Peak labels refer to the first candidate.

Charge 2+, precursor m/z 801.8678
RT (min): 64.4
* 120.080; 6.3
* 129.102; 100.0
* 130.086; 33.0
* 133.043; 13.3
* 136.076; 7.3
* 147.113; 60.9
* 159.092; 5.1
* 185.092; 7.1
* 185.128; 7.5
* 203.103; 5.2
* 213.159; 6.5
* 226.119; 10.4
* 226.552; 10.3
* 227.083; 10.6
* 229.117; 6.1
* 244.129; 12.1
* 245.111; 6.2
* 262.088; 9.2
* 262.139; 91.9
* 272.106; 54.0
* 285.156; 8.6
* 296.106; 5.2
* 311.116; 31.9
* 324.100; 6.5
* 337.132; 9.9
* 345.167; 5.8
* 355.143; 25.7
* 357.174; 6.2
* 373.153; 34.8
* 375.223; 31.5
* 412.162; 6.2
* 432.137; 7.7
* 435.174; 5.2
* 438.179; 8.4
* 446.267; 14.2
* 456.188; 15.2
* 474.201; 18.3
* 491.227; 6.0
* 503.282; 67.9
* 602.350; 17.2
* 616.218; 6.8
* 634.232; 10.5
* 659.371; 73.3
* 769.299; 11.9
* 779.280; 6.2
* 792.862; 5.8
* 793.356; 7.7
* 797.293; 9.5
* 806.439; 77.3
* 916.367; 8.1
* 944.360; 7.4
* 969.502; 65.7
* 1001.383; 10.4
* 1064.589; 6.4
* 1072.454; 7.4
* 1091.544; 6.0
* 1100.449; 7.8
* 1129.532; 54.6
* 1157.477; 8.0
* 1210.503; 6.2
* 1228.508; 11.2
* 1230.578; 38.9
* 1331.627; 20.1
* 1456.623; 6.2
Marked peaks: y1 +K at 147.113, y2 +D at 262.139, y3 +I at 375.223, y5 +GA at 503.282, y6 +V at 602.350, y7 +G at 659.371, y8 +F at 806.439, y9 +Y at 969.502, y10 +C[+57.0215] at 1129.532, y11 +T at 1230.578, y12 +T at 1331.627, b2 +C[+39.9949]K at 272.106, b3 +T at 373.153, b4 +T at 474.201, b5 +C[+57.0215] at 634.232, b6 +Y at 797.293, b7 +F at 944.360, b8 +G at 1001.383, b9 +V at 1100.449, b10 +G at 1157.477, b11 +A at 1228.508, b13 +ID at 1456.623, y1-H2O at 129.102, y1-NH3 at 130.086, y2-H2O at 244.129, y2-NH3 at 245.111, b3-H2O at 355.143, b4-H2O at 456.188, b5-H2O at 616.218, b6-H2O at 779.280, b11-H2O at 1210.503, a6 at 769.299, a7 at 916.367, a9 at 1072.454, p-H2O 2+ at 792.862, p-NH3 2+ at 793.356, internal TT-H2O at 185.092, internal AI at 185.128, internal TT at 203.103, internal ID at 229.117, internal GVGA at 285.156, internal C[+57.0215]Y-CO at 296.106, internal C[+57.0215]Y at 324.100, internal GAID at 357.174, internal KTTC[+57.0215] at 491.227, imm(F) at 120.080, imm(C(cam)) at 133.043, imm(Y) at 136.076
Peptide matches:
1) C[+39.9949]KTTC[+57.0215]YFGVGAIDK (0.75)

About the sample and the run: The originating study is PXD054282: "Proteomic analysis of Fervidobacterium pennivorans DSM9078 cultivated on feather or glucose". Species: Fervidobacterium pennivorans DSM 9078. Experimental condition: strain: DSM 9078; genome: CP003260. Protease: trypsin. Acquired on Orbitrap Exploris 480.